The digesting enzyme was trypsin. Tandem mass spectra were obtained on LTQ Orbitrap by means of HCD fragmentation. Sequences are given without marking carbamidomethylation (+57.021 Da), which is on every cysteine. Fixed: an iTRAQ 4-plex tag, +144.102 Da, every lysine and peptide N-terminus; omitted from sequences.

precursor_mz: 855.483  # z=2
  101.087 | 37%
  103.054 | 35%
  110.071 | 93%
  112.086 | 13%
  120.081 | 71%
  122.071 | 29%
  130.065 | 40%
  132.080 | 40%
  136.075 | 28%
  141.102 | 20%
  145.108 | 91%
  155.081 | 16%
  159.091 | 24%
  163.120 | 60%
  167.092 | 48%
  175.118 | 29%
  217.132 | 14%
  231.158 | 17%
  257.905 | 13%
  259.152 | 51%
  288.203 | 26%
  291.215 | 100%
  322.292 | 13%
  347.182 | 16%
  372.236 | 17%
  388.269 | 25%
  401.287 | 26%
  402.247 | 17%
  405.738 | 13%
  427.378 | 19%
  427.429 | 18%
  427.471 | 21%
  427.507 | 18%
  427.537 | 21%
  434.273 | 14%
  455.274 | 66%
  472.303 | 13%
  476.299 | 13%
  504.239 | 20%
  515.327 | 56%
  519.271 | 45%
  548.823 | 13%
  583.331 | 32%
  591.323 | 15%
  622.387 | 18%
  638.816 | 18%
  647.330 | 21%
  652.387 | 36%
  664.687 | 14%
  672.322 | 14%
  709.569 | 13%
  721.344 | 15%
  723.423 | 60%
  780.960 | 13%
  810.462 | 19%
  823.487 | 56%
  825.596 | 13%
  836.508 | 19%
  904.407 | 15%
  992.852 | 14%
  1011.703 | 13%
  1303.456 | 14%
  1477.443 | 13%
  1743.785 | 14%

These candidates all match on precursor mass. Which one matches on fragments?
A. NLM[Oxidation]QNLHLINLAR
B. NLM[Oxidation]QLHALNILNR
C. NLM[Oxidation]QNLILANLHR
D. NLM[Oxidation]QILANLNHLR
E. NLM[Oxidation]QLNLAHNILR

E. How many b and y ions does each candidate match? 6 for A, 7 for B, 7 for C, 7 for D and 11 for E.

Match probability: 99%
Assignments:
- Imm-H, 110.071
- Imm-R-NH3, 112.086
- tag ion, 145.108
- y1, 175.118
- a1, 231.158
- b1, 259.152
- y2, 288.203
- b2, 372.236
- y3, 401.287
- b3-CH4SO, 455.274
- y4, 515.327
- b3, 519.271
- b4-CH4SO, 583.331
- b4, 647.330
- y5, 652.387
- y6, 723.423
- b6-CH4SO, 810.462
- prec-CH4SO++, 823.487
- y7, 836.508